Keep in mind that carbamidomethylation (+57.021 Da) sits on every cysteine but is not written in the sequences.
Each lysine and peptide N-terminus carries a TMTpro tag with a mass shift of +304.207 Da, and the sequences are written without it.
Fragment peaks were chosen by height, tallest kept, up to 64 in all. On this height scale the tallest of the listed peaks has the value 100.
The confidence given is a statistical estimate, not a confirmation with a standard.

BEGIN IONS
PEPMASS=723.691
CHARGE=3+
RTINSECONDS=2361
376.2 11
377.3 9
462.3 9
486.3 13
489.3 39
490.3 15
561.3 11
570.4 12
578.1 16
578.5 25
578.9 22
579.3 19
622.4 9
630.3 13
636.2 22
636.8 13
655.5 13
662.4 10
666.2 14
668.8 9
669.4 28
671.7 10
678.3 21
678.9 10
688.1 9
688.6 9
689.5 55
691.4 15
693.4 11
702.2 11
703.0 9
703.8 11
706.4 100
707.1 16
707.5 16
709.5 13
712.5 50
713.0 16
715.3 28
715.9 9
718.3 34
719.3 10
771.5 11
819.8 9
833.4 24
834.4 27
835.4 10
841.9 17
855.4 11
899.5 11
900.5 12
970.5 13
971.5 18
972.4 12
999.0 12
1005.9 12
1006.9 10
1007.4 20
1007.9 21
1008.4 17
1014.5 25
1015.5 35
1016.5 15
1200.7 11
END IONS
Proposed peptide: ALPGQQDGQHDGQAGTER
How sure: 0.99
Competing matches: none in contention
Modified residues: only the fixed ones
Share of listed intensity explained: 21%
Protein match: Phospholipid/glycerol acyltransferase (KY5_4534, A0A291QD54)
Location: 42-59
Neutral mass: 2168.051 Da
Peak identities: 376.2 = b1; 462.3 = y4; 489.3 = b2; 490.3 = b2 13C; 578.5 = y11(2+); 668.8 = b10(2+); 718.3 = y7; 719.3 = y7 13C; 771.5 = b5; 833.4 = y8; 899.5 = b6; 970.5 = y9; 1014.5 = b7

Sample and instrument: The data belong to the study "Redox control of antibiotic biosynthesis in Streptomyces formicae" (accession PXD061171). Source species: Streptomyces formicae. Sample conditions: material: whole-cell biomass; medium: SFM agar; time: 5 days growth. Protease: trypsin. Data were collected with CID fragmentation on Orbitrap Eclipse. Fragment m/z values are accurate only to about 0.5.